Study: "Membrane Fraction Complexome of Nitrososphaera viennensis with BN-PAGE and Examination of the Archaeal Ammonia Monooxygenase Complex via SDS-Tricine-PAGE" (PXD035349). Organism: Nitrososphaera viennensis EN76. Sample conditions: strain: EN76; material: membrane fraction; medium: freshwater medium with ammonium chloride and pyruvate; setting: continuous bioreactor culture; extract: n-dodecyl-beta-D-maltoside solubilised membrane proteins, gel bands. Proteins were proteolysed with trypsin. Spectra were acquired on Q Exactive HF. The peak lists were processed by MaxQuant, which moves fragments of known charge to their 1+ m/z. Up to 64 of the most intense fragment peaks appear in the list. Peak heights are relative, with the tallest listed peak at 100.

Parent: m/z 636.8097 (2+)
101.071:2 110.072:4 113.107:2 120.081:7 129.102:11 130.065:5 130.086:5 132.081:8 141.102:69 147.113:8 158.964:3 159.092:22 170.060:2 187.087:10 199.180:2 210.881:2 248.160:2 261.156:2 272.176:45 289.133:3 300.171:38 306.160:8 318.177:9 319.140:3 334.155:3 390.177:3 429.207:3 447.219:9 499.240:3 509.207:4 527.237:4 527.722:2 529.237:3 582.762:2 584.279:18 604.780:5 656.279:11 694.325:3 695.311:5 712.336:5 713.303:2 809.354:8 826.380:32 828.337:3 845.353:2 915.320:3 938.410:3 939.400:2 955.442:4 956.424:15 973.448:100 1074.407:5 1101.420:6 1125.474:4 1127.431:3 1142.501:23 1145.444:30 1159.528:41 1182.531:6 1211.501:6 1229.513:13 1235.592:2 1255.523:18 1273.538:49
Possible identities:
1. IWFNQHEGNK - firm, 99%
Mods: none; Precursor error: +0.1 ppm; Intensity explained: 60%; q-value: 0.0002; Source protein: Putative streptogramin lyase (NVIE_003330, A0A060HCR5); Organism: Nitrososphaera viennensis; Measured neutral mass: 1271.605 Da; Residues the ladder does not order: none
Annotation: {"y8": 973.448, "a2": 272.176, "y9": 1159.528, "b2": 300.171, "y7": 826.380, "y9-NH3": 1142.501, "immonium W": 159.092, "y5": 584.279, "y8-NH3": 956.424, "y1-H2O": 129.102, "y3": 318.177, "y4": 447.219, "y1": 147.113, "int(WF-CO)": 306.160, "y7-NH3": 809.354, "immonium F": 120.081, "y6": 712.336, "y6-NH3": 695.311, "y1-NH3": 130.086, "b7": 955.442, "immonium H": 110.072, "int(FNQH)": 527.237, "int(NQHE)": 509.207, "int(WF)": 334.155, "y6-H2O": 694.325, "y4-H2O": 429.207, "int(FNQ)": 390.177, "b7-NH3": 938.410, "immonium Q": 101.071, "y2": 261.156}